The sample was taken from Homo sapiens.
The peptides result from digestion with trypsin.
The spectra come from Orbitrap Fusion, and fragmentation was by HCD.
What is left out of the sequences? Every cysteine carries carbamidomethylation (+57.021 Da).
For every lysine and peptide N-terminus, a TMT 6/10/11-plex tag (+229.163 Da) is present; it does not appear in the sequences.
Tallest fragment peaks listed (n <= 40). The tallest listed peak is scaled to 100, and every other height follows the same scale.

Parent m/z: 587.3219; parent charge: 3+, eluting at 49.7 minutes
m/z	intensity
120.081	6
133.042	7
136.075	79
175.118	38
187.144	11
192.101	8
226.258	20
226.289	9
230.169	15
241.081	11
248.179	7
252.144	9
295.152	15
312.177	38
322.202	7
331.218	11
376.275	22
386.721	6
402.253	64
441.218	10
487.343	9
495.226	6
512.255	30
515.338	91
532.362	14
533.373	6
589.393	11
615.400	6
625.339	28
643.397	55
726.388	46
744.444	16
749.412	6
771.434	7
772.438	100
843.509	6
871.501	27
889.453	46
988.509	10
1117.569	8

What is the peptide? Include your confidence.
TALQEVYTLAEHR, 0.99

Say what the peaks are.
* 136.075 = imm. Y
* 175.118 = y1
* 230.169 = intact tag
* 295.152 = y2-NH3
* 312.177 = y2
* 331.218 = b1
* 402.253 = b2
* 441.218 = y3
* 487.343 = a3
* 495.226 = y4-NH3
* 512.255 = y4
* 515.338 = b3
* 615.400 = a4
* 625.339 = y5
* 643.397 = b4
* 726.388 = y6
* 744.444 = a5
* 772.438 = b5
* 843.509 = a6
* 871.501 = b6
* 889.453 = y7
* 988.509 = y8
* 1117.569 = y9

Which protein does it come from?
Importin-8 (IPO8, O15397), residues 989 to 1001.

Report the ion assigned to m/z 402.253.
The ion b2 gives the peak at m/z 402.253; it corresponds to the first 2 residues (TA), charge 1+.

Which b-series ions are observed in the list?
b1, b2, b3, b4, b5 and b6.

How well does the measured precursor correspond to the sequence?
m/z calculated: 587.3229. Resulting error: -1.6 ppm.